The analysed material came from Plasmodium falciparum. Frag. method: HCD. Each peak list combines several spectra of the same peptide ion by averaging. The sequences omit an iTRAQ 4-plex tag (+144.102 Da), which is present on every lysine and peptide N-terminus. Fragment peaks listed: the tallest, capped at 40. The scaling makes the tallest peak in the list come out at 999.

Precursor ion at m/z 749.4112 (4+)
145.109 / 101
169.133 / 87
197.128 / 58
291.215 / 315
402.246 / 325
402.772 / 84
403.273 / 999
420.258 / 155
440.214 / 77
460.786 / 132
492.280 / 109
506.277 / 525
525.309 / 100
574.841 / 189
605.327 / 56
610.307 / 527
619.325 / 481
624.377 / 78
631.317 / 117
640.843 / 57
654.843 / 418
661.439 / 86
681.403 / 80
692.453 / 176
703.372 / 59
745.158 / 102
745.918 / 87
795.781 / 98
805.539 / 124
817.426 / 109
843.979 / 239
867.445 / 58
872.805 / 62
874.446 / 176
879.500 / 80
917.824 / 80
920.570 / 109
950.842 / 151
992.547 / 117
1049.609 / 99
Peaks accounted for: 291.215 = y1 +K | 420.258 = y2 +E | 692.453 = y3 +K | 805.539 = y4 +L | 403.273 = y4 2+ | 920.570 = y5 +D | 460.786 = y5 2+ | 1049.609 = y6 +E | 525.309 = y6 2+ | 574.841 = y7 2+ +V | 624.377 = y8 2+ +V | 681.403 = y9 2+ +N | 745.918 = y10 2+ +E | 843.979 = y12 2+ +PV | 879.500 = y13 2+ +A | 992.547 = y15 2+ +PE | 795.781 = y17 3+ +EK | 917.824 = y20 3+ +HND | 610.307 = b4 | 506.277 = b6 2+ +EK | 619.325 = b8 2+ +PE | 654.843 = b9 2+ +A | 703.372 = b10 2+ +P | 817.426 = b12 2+ +VE | 874.446 = b13 2+ +N | 402.246 = y2-H2O | 745.158 = parent-NH3 4+ | 169.133 = int PV-CO | 197.128 = int PV | 440.214 = int PVEN | 631.317 = int NDEK | 145.109 = cleaved tag
Interpretation: VHNDEKPEAPVENVVEDLKEK, confident, 99%
Cleavages seen: 16 of 20 | Order taken from the database: H2-D4, E5-K6, P7-E8